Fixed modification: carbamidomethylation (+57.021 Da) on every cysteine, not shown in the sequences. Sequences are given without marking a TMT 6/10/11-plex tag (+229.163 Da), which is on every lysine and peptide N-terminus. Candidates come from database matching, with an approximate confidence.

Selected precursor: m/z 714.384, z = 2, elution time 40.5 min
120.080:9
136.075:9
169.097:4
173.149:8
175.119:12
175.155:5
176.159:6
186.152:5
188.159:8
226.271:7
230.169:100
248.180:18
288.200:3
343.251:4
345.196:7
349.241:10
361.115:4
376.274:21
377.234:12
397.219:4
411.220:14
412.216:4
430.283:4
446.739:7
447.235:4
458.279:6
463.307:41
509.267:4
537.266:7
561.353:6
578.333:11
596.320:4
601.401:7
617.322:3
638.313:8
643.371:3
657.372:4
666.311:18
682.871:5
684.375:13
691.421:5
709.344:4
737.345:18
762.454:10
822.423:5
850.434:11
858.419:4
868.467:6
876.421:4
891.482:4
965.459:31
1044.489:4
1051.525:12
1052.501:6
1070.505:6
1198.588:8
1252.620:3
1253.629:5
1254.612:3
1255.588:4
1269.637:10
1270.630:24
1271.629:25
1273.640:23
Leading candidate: FCEALDSK
Confidence in the match: confident
Elemental formula: C57[13C]8H104N12[15N]2O19S
Theoretical neutral mass: 1426.7532 Da
Share of listed intensity explained: 51%
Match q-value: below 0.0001
Order not shown by the fragments: none
Fragment matches: [(120.08, "immonium F"), (230.17, "intact tag"), (349.24, "a_1"), (361.12, "int(CEA)"), (376.27, "y_1"), (377.23, "b_1"), (463.31, "y_2"), (509.27, "a_2"), (537.27, "b_2"), (578.33, "y_3"), (638.31, "a_3"), (666.31, "b_3"), (691.42, "y_4"), (737.35, "b_4"), (762.45, "y_5"), (850.43, "b_5"), (965.46, "b_6"), (1051.53, "y_7"), (1052.50, "b_7")]

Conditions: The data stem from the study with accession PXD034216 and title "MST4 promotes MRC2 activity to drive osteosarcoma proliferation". Sampled organism(s): Homo sapiens. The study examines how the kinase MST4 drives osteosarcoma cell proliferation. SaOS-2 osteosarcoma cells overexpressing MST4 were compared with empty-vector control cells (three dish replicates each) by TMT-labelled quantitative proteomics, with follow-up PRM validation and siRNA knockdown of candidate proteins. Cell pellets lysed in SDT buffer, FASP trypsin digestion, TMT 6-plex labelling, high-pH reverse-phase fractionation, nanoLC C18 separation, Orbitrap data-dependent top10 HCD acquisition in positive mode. Experimental condition: strain: SaOS-2; material: osteosarcoma cells; tmt mix: MST4 overexpression and empty vector control, three replicates each. Proteolytic enzyme: trypsin. Measured on Orbitrap Fusion (HCD).